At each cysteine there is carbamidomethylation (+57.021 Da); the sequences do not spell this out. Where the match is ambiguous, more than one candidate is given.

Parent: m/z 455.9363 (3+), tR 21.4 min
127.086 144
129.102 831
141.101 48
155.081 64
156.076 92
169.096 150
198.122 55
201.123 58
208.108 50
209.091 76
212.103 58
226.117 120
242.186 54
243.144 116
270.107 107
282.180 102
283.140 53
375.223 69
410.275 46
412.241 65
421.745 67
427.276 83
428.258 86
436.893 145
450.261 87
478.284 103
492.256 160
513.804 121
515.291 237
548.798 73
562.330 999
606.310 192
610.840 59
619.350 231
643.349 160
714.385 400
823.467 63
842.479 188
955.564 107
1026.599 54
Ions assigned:
| m/z | ion |
|---|---|
| 428.258 | y4 |
| 515.291 | y5 +S |
| 643.349 | y6 +Q |
| 714.385 | y7 +A |
| 842.479 | y8 +K |
| 421.745 | y8++ |
| 955.564 | y9 +L |
| 478.284 | y9++ |
| 1026.599 | y10 +A |
| 513.804 | y10++ |
| 562.330 | y11++ +P |
| 375.223 | y11+++ |
| 619.350 | y12++ +N |
| 243.144 | b2 +KN |
| 610.840 | y12-NH3++ |
| 226.117 | b2-NH3 |
| 450.261 | parent-NH3+++ |
| 127.086 | internal-GP-CO |
| 141.101 | internal-PA-CO |
| 155.081 | internal-GP |
| 169.096 | internal-PA |
| 212.103 | internal-NP |
| 242.186 | internal-LK |
| 282.180 | internal-PAL |
| 283.140 | internal-NPA |
| 410.275 | internal-PALK |
Top hit: KNPALKAQSGPVR
Confidence in the match: 99%
Other candidates: nothing close
Formula: C59H104N20O17; Mass error: -1.3 ppm; Matched intensity: 66%; From protein: Adenylyl cyclase-associated protein 1 (CAP1, Q01518); Measured neutral mass: 1364.787 Da; Order not fixed by the main ion series: G10-R13

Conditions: The origin of the sample is Homo sapiens. Peptide fragmentation: HCD.